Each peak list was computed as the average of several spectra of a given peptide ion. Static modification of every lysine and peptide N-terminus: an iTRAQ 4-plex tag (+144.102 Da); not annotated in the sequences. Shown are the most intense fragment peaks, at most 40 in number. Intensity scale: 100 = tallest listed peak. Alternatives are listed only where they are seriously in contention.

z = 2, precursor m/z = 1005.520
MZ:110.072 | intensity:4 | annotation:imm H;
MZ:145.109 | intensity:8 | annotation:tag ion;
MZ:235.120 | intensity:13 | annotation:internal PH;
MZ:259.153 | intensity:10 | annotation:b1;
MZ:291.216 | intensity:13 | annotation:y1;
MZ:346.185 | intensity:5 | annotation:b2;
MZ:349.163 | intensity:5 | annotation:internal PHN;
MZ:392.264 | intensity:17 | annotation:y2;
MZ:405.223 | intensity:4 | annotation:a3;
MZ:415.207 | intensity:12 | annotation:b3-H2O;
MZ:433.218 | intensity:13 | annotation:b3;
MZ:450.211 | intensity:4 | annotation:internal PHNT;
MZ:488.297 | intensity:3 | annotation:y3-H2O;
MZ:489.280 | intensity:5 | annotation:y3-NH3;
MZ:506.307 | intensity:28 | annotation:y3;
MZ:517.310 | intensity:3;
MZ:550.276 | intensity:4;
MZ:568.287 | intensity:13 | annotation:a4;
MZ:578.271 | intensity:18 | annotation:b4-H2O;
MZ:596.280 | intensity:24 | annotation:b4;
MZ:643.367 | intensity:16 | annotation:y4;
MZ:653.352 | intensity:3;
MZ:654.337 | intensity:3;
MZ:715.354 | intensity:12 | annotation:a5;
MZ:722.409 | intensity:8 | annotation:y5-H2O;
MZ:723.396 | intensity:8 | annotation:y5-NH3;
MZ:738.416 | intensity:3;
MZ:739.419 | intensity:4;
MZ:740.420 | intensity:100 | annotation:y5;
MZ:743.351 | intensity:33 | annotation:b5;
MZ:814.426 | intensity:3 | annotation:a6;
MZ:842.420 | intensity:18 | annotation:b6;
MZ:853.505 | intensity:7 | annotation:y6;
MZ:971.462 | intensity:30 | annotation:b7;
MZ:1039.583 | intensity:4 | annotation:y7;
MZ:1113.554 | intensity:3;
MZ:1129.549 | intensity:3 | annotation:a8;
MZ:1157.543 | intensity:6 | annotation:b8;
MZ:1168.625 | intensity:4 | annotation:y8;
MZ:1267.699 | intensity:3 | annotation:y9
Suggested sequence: NSSYFVEWIPHNTK
Probability: 99%
Formula: C88[13C]6H136N22[15N]2O25
Share of listed intensity explained: 95%
Cleavages seen: 13 of 13
Source protein: Tubulin beta chain (PF10_0084, Q7KQL5)
Organism: Plasmodium falciparum
Residues the ladder does not order: none

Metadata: Species of origin: Plasmodium falciparum. For these spectra the fragmentation method was HCD.